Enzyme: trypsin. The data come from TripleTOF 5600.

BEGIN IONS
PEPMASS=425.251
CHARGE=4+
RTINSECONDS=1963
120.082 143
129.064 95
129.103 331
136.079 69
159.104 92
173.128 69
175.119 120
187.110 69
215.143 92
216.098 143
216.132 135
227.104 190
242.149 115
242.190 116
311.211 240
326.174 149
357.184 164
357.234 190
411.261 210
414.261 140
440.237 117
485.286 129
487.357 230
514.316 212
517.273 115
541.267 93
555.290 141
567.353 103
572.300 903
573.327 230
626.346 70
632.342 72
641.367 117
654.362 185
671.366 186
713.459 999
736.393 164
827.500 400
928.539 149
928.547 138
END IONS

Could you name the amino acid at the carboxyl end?
Lysine, written K.

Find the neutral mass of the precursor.
The expression (m/z − 1.00728) × 4 evaluates to 1696.975 Da.

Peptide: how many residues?
15 residues in total.

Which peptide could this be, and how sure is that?
SKLQDVVTNPEVLKK (prob. 0.99)

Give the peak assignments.
713.459 = y6; 572.300 = b5; 827.500 = y7; 129.103 = y1-H2O; 311.211 = b3-H2O; 487.357 = y4; 514.316 = y9(2+); 227.104 = PE internal; 357.234 = y6(2+); 671.366 = b6; 326.174 = PEV internal; 216.098 = TN internal; 414.261 = y7(2+); 928.547 = y8; 216.132 = b2; 242.149 = LQ internal; 567.353 = PEVLK internal

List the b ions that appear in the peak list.
b2, b5 and b6.

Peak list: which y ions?
y4, y6, y7, y8 and y9.

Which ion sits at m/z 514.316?
m/z 514.316 is due to y9(2+), that is, the last 9 residues (VTNPEVLKK), charge 2+.